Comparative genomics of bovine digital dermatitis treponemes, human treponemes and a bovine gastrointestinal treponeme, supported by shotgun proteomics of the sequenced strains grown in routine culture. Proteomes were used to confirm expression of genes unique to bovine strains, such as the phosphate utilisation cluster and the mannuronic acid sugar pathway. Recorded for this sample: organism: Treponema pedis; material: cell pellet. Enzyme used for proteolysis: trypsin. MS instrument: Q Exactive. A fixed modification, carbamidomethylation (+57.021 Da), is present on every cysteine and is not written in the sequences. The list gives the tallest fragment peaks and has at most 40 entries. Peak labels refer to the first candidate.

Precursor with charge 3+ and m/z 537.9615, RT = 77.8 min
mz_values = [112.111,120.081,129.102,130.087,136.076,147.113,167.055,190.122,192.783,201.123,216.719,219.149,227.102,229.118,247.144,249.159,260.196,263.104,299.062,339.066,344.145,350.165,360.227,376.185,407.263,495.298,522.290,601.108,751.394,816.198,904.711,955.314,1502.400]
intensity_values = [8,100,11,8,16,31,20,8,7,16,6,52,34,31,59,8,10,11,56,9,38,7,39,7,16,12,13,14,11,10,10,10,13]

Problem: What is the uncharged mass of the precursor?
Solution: It is 1610.863 Da, since (m/z − 1.00728) × 3 gives that value.

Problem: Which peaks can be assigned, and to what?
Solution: y1+ = 147.113; y2+ = 260.196; y3+ = 407.263; y4+ = 522.290; b2+ = 247.144; b3+ = 360.227; y1-H2O+ = 129.102; y1-NH3+ = 130.087; a2+ = 219.149; int. LD-CO = 201.123; int. PE = 227.102; int. LD = 229.118; int. DF = 263.104; int. DLD = 344.145; int. LDF = 376.185; imm(F) = 120.081; imm(Y) = 136.076

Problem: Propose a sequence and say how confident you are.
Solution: FVLYPELDLDFLK [very strong]